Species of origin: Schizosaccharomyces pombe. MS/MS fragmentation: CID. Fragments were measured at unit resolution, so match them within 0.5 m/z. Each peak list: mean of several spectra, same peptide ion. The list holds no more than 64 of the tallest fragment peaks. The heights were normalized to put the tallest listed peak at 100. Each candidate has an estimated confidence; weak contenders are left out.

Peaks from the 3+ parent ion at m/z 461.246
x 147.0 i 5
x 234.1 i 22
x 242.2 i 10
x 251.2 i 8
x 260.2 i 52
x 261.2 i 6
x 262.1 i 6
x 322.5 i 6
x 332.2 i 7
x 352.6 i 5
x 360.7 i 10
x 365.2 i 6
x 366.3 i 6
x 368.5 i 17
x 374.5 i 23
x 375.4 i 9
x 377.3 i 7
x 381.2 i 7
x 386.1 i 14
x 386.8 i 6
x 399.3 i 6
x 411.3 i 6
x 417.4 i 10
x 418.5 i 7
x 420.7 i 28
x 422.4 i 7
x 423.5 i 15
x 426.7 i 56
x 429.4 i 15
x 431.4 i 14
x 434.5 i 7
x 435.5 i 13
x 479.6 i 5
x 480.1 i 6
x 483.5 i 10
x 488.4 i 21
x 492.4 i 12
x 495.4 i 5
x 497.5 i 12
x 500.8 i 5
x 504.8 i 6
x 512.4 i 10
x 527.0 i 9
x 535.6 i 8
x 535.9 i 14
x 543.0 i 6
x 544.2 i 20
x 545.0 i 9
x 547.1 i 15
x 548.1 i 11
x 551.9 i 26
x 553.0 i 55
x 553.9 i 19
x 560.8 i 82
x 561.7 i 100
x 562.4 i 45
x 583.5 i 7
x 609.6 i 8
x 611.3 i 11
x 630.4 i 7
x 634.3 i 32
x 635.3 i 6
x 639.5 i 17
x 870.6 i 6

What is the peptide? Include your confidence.
1. NFHLVHSSAEIK (0.99)

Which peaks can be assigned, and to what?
[(147.0, "y1"), (234.1, "a2"), (242.2, "y2-H2O"), (260.2, "y2"), (374.5, "y10 3+ or b6 2+"), (381.2, "b3-H2O"), (386.1, "y7 2+"), (399.3, "b3"), (423.5, "y11 3+"), (426.7, "y8-H2O 2+"), (488.4, "b9-H2O 2+"), (492.4, "y9 2+"), (497.5, "b9 2+"), (512.4, "b4"), (547.1, "y5"), (551.9, "y10-H2O 2+"), (553.0, "b10-H2O 2+"), (560.8, "y10 2+"), (561.7, "b10 2+"), (611.3, "b5"), (634.3, "y6 or y11 2+"), (870.6, "y8")]

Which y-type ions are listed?
y1, y2, y5, y7, y8, y9, y10 and y11.

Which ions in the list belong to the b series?
b3, b4, b5, b9 and b10.